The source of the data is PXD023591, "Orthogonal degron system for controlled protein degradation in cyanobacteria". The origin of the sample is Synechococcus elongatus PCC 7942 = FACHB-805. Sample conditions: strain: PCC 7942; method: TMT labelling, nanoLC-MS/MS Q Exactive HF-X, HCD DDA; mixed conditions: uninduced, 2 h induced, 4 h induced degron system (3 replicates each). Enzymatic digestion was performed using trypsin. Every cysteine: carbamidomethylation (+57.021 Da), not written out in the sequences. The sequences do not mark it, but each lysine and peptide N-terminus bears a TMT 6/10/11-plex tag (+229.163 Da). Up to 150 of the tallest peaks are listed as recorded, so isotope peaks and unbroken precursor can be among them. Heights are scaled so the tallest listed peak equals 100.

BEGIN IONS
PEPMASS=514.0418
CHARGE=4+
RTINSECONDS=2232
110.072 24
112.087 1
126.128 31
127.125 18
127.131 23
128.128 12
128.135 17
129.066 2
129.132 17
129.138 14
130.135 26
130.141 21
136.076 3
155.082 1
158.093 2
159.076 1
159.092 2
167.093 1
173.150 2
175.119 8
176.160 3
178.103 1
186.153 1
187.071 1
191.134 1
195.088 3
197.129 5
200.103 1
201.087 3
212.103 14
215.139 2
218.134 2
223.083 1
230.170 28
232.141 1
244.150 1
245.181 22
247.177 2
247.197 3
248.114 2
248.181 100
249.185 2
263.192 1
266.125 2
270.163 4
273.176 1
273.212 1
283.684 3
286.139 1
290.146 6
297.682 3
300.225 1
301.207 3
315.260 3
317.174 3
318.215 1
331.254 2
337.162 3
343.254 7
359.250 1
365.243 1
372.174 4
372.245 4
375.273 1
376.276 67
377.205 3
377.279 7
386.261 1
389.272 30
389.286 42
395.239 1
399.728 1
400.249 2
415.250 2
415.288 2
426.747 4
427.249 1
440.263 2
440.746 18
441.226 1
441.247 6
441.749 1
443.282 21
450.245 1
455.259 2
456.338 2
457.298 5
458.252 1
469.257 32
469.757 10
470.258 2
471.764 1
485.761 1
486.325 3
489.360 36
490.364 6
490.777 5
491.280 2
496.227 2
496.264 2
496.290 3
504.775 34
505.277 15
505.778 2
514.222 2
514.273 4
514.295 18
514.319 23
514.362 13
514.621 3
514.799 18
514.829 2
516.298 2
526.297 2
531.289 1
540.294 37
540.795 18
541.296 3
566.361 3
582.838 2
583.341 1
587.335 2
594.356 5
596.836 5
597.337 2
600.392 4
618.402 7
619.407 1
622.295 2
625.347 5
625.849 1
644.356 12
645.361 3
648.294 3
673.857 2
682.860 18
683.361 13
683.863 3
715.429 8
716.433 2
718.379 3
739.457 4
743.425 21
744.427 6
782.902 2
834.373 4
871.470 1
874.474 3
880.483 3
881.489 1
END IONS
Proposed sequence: ANTAGVHGAALGDAEIK (99%)
Mods: only the fixed ones
Mass error: +0.6 ppm
Matched intensity: 60%
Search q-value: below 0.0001
From protein: Transketolase (Synpcc7942_0538, Q31QU9)
Protein positions: 262-278
Precursor neutral mass: 2052.138 Da
Residues the ladder does not order: none
Fragment assignments: [(376.276, "y1"), (489.360, "y2"), (245.181, "y2^2"), (618.402, "y3"), (301.207, "b1"), (415.250, "b2"), (516.298, "b3"), (587.335, "b4"), (644.356, "b5"), (743.425, "b6"), (880.483, "b7"), (440.746, "b7^2"), (469.257, "b8^2"), (504.775, "b9^2"), (540.294, "b10^2"), (596.836, "b11^2"), (625.347, "b12^2"), (682.860, "b13^2"), (718.379, "b14^2"), (782.902, "b15^2"), (359.250, "y1-NH3"), (600.392, "y3-H2O"), (496.264, "b9-NH3^2"), (531.289, "b10-H2O^2"), (673.857, "b13-H2O^2"), (273.212, "a1"), (715.429, "a6"), (129.066, "internal-AG"), (159.076, "internal-DA-CO"), (167.093, "internal-HG-CO"), (187.071, "internal-DA"), (195.088, "internal-HG"), (200.103, "internal-GAA"), (201.087, "internal-AE"), (266.125, "internal-HGA"), (286.139, "internal-LGD"), (337.162, "internal-HGAA"), (110.072, "H immonium"), (230.170, "whole tag"), (126.128, "reporter ion"), (127.125, "reporter ion"), (127.131, "reporter ion"), (128.128, "reporter ion"), (128.135, "reporter ion"), (129.132, "reporter ion"), (129.138, "reporter ion"), (130.135, "reporter ion"), (130.141, "reporter ion"), (377.279, "y1+i"), (441.247, "b7^2+i"), (441.749, "b7^2+2i"), (469.757, "b8^2+i"), (470.258, "b8^2+2i"), (490.364, "y2+i"), (505.277, "b9^2+i"), (505.778, "b9^2+2i"), (540.795, "b10^2+i"), (541.296, "b10^2+2i"), (597.337, "b11^2+i"), (619.407, "y3+i"), (625.849, "b12^2+i"), (645.361, "b5+i"), (683.361, "b13^2+i"), (683.863, "b13^2+2i"), (716.433, "a6+i"), (744.427, "b6+i"), (881.489, "b7+i")]